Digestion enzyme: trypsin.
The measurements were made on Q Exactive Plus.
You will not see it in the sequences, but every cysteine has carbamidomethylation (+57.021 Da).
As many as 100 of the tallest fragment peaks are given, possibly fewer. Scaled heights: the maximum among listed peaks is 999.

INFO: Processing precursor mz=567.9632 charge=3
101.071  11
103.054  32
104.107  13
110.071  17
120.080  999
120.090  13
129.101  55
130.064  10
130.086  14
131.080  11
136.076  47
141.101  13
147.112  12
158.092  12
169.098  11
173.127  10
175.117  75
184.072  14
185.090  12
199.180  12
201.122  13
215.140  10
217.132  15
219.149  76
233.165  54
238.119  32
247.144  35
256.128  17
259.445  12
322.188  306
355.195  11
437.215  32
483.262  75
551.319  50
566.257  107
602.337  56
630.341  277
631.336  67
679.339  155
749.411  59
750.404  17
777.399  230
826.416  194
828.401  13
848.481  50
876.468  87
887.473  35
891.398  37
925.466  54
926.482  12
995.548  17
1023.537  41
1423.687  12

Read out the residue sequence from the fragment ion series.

The neutral mass of the precursor (m/z 567.9632, 3+) is 1700.868 Da.

y series read C-terminus first; origin at water plus a proton (19.018):
y1 175.117: +156.099 = R
y2 322.188: +147.071 = F
y3 437.215: +115.027 = D
y4 566.257: +129.042 = E
y5 679.339: +113.082 = L/I
y6 826.416: +147.077 = F
y7 925.466: +99.050 = V
Difference between MH+ and the last y ion: 776.41 = an open gap

b fragments, read from the N-terminus, starting with one proton (1.007):
b ion 483.262: +482.255 = an open gap
b ion 630.341: +147.079 = F
b ion 777.399: +147.058 = F
b ion 876.468: +99.069 = V
b ion 1023.537: +147.069 = F

Together the steps give [482.255 Da]FFVFLEDFR, with each open stretch written as its mass. Any L could be I.

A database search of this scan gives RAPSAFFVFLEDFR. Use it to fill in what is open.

RAPSA weighs 482.260, for the gap of 482.255.
Calculated mass 1700.867 Da; observed 1700.868 Da.

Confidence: 99%
Explained peaks: 120.080 is immonium F; 141.101 is AP-28 internal; 158.092 is y1-17; 169.098 is AP internal; 175.117 is y1; 185.090 is PS internal; 219.149 is FV-28 internal; 238.119 is APS-18 internal; 247.144 is FV internal; 256.128 is APS internal; 322.188 is y2; 437.215 is y3; 483.262 is b5; 566.257 is y4; 602.337 is a6; 630.341 is b6; 679.339 is y5; 749.411 is a7; 777.399 is b7; 826.416 is y6; 848.481 is a8; 876.468 is b8; 925.466 is y7; 995.548 is a9; 1023.537 is b9